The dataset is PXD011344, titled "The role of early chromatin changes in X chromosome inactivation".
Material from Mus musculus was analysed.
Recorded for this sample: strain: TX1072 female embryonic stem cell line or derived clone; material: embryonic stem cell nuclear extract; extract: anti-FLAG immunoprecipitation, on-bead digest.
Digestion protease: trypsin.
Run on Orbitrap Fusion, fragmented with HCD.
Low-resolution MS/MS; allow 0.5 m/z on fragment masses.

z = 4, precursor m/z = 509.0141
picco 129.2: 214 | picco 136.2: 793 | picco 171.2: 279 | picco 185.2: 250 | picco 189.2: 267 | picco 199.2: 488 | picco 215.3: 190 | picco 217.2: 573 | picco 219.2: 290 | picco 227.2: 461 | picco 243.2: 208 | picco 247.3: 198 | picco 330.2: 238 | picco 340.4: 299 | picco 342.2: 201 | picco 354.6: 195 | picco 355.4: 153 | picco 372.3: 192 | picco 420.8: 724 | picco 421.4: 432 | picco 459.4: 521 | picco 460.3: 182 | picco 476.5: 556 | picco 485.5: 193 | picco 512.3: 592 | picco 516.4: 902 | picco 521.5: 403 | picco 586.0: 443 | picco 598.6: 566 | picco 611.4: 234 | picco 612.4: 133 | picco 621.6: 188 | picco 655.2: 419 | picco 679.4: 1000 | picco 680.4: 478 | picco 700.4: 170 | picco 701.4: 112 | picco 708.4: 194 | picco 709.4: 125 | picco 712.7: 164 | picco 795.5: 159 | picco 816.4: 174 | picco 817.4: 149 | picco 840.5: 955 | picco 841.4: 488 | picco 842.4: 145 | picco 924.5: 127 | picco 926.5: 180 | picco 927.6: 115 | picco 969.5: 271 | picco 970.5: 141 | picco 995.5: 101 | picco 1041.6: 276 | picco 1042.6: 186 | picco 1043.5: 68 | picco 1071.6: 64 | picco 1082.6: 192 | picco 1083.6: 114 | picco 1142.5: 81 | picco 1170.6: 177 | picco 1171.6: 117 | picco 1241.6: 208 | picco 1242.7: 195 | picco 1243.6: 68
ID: VFLRPSPEDEAIYGPNTK (confidence 99%)
PTMs: none; Molecular formula: C92H141N23O29; Bond coverage: 8 of 17; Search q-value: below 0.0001; Protein match: Tight junction protein 2 (Tjp2, Q9Z0U1); Taxon: Mus musculus
Peak labels:
  129.2 y1-H2O
  136.2 imm(Y)
  219.2 a2
  247.3 b2
  340.4 y6++
  342.2 b3-H2O
  459.4 y4
  460.3 y4 iso1
  512.3 b9-H2O++
  516.4 y5 or b4
  521.5 b9++
  586.0 b10++
  621.6 b11++
  679.4 y6
  680.4 y6 iso1
  700.4 b6
  926.5 b8
  927.6 b8 iso1
  1041.6 b9
  1042.6 b9 iso1
  1170.6 b10
  1171.6 b10 iso1
  1241.6 b11
  1242.7 b11 iso1